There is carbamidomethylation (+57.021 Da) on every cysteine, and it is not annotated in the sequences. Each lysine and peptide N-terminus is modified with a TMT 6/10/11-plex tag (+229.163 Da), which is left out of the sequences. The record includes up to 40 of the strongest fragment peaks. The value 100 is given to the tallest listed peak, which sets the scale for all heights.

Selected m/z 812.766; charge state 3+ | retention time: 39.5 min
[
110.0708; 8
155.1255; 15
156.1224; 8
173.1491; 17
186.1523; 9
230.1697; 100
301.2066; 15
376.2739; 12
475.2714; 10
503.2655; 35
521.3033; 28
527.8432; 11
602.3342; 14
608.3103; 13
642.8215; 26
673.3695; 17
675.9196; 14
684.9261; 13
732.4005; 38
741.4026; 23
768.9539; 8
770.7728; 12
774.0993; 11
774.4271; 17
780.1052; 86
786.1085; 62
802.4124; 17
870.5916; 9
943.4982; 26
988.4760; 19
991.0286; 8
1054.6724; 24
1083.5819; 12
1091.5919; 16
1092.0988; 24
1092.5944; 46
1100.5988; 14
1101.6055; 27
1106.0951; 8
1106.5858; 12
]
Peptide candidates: {"SGEVAEGEARS[Phospho]PSHKK": "confident, 99%"}
Modifications: phosphorylation on S11
Calculated mass: 2435.2778 Da
Cleavages seen: 9 of 15
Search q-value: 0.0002
Protein: E3 SUMO-protein ligase CBX4 (CBX4, O00257)
Species: Homo sapiens
Neutral mass: 2435.276 Da
Residues the ladder does not order: S1-E3, G7-E8, A9-R10, P12-S13, H14-K15
Fragment assignments: {"110.07": "immonium H", "230.17": "cleaved tag", "376.27": "y1", "475.27": "a3", "503.27": "b3", "527.84": "y5(2+)", "602.33": "b4", "608.31": "b10(2+)", "642.82": "b11-98(2+)", "673.37": "b5", "675.92": "y8-98(2+)", "768.95": "y10-98(2+)", "780.11": "p-98(3+)", "802.41": "b6", "870.59": "y3", "988.48": "b8", "1054.67": "y5"}

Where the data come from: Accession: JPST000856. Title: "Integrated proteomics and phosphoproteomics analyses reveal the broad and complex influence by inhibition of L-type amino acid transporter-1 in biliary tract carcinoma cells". Organism of origin: Homo sapiens. Conditions of this sample: strain: HuCCT1; material: biliary tract cancer cells; extract: IMAC phosphopeptide enrichment. Protein digestion was performed with trypsin. Run on Q Exactive.